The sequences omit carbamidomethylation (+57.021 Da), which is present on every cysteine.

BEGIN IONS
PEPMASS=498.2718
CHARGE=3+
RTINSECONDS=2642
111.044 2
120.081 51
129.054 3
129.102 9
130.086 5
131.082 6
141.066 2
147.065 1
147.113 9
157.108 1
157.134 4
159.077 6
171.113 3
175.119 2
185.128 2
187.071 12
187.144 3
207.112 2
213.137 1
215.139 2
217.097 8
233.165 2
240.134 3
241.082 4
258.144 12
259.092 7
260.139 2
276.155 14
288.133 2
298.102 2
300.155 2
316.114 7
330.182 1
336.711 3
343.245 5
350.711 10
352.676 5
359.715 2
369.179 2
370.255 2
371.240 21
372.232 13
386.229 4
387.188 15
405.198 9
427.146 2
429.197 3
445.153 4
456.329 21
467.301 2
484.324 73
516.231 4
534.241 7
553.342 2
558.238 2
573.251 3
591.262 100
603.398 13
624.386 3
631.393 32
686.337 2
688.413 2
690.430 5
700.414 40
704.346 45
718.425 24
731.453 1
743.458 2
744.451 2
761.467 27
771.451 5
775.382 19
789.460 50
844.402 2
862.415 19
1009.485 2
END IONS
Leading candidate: RTLLFSALGEEEK
Posterior probability: 0.99
Mods: none; Chemical formula: C66H109N17O22; Mass error: +0.2 ppm; Source protein: Carbonic anhydrase 5A, mitochondrial (CA5A, P35218); Position in protein: 263-275; Precursor neutral mass: 1491.794 Da; Order taken from the database: R1-L3
Marked peaks: 120.081 is immonium F | 129.102 is y1-H2O+ | 130.086 is y1-NH3+ | 131.082 is internal SA-CO | 141.066 is internal SA-H2O | 147.113 is y1+ | 157.134 is internal AL-CO | 159.077 is internal SA | 171.113 is internal LG | 185.128 is internal AL | 187.071 is internal GE | 187.144 is internal TL-CO | 215.139 is internal TL | 241.082 is internal EE-H2O | 258.144 is y2-H2O+ | 259.092 is internal EE | 276.155 is y2+ | 298.102 is internal GEE-H2O | 300.155 is internal LGE | 316.114 is internal GEE | 343.245 is a3+ | 350.711 is b6-H2O++ | 352.676 is y6++ | 359.715 is b6++ | 371.240 is b3+ | 386.229 is b7-H2O++ | 387.188 is y3-H2O+ | 405.198 is y3+ | 429.197 is internal LGEE | 445.153 is internal GEEE | 456.329 is a4+ | 467.301 is b4-NH3+ | 484.324 is b4+ | 516.231 is y4-H2O+ | 534.241 is y4+ | 573.251 is y5-H2O+ | 591.262 is y5+ | 603.398 is a5+ | 631.393 is b5+ | 686.337 is y6-H2O+ | 690.430 is a6+ | 700.414 is b6-H2O+ | 704.346 is y6+ | 718.425 is b6+ | 761.467 is a7+ | 771.451 is b7-H2O+ | 775.382 is y7+ | 789.460 is b7+ | 844.402 is y8-H2O+ | 862.415 is y8+ | 1009.485 is y9+

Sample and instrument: Derived from Homo sapiens. How were the ions fragmented? By HCD.